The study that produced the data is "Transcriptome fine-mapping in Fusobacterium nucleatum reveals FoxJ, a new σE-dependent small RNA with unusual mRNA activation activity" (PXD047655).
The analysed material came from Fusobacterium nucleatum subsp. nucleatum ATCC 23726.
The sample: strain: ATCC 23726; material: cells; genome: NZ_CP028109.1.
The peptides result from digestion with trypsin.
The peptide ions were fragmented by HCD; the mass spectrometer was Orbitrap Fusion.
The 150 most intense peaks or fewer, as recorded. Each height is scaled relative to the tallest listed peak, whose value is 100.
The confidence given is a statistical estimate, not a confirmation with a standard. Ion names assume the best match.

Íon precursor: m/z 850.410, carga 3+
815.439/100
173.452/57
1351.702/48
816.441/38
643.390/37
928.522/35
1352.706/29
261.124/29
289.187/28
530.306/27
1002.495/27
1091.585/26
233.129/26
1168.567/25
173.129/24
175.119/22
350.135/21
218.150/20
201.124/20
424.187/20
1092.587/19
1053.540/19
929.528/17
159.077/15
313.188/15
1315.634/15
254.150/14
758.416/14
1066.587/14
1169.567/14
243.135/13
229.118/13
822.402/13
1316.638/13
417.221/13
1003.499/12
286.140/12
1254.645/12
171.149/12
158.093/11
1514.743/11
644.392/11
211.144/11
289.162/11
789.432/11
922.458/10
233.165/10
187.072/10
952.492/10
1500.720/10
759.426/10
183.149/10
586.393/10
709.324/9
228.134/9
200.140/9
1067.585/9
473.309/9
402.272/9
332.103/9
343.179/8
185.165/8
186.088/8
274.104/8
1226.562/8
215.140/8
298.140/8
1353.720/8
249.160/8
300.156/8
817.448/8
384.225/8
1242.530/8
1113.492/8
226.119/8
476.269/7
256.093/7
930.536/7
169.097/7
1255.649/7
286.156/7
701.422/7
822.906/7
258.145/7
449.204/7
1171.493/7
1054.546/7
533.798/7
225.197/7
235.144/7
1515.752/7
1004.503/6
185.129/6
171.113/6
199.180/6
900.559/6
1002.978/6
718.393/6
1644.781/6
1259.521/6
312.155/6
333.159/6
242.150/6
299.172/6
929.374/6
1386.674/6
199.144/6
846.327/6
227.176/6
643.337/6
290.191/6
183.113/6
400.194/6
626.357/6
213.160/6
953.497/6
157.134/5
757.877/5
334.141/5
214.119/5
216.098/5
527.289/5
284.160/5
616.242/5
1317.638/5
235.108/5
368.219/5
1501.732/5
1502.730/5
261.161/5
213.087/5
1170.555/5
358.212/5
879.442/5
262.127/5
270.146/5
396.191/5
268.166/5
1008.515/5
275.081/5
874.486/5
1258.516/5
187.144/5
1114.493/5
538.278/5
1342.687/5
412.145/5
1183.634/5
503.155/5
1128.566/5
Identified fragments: y1 +R 175.119; y2 +N 289.162; y3 +Q 417.221; y4 +I 530.306; y5 +I 643.390; y6 +D 758.416; y7 +G 815.439; y8 +I 928.522; y9 +Y 1091.585; y10 +Y 1254.645; y11 +P 1351.702; b2 +GE 187.072; b3 +Y 350.135; b4 +V 449.204; y1-NH3 158.093; y3-NH3 400.194; y5-NH3 626.357; a2 159.077; internal-GLP 268.166; internal-IGD 286.140; internal-NC(cam)G 332.103; internal-PYY 424.187; internal-PYYIGD 709.324; y5 M+1 644.392; y6 M+1 759.426; y7 M+1 816.441; y7 M+2 817.448; y8 M+1 929.528; y8 M+2 930.536; y9 M+1 1092.587; y10 M+1 1255.649; y11 M+1 1352.706; y11 M+2 1353.720
Possible peptides:
- GEYVSFANC(cam)GLPYYIGDIIQNR (0.99)
Formula: C115H169N29O35S | Calculated monoisotopic mass: 2548.2057 Da | Intensity explained: 37% | Backbone bonds with an ion: 14 of 21 | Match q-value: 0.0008 | Source protein: Pyridine nucleotide-disulfide oxidoreductase (cdr, D5REX5) | Taxon: Fusobacterium nucleatum | Precursor neutral mass: 2548.208 Da | Stretches of unproven order: G1-E2, S5-L11